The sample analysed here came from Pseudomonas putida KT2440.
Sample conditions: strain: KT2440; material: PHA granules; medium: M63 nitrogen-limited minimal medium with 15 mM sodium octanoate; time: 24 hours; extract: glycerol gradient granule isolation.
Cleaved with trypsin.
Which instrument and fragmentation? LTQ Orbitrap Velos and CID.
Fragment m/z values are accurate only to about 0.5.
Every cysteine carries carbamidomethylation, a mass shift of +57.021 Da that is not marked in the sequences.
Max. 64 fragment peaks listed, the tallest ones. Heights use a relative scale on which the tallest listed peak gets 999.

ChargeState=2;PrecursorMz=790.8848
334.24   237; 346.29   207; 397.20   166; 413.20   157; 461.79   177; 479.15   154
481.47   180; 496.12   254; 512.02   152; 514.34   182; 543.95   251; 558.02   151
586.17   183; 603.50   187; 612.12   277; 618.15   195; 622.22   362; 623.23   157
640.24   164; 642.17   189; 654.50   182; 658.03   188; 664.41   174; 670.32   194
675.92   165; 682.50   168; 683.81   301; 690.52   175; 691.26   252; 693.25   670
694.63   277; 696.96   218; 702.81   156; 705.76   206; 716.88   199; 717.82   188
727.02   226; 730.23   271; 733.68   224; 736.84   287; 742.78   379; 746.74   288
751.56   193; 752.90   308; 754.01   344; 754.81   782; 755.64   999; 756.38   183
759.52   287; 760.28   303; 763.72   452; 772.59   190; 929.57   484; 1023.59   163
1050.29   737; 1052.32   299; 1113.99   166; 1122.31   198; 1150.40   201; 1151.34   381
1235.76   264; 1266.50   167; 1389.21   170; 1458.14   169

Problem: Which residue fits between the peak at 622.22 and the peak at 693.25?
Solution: Observed 71.03, residue mass 71.04, matched to alanine (A).

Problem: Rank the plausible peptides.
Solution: {"QSVDTPM[+15.9949]IAYIGNR": "firm"}

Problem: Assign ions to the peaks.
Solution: 1050.29 (y9+), 693.25 (y6+), 1151.34 (y10+), 622.22 (y5+), 683.81 (y12++), 727.02 (y13++), 346.29 (y3+), 1122.31 (b10+), 1266.50 (y11+), 413.20 (b4-NH3+), 623.23 (y5+ 13C)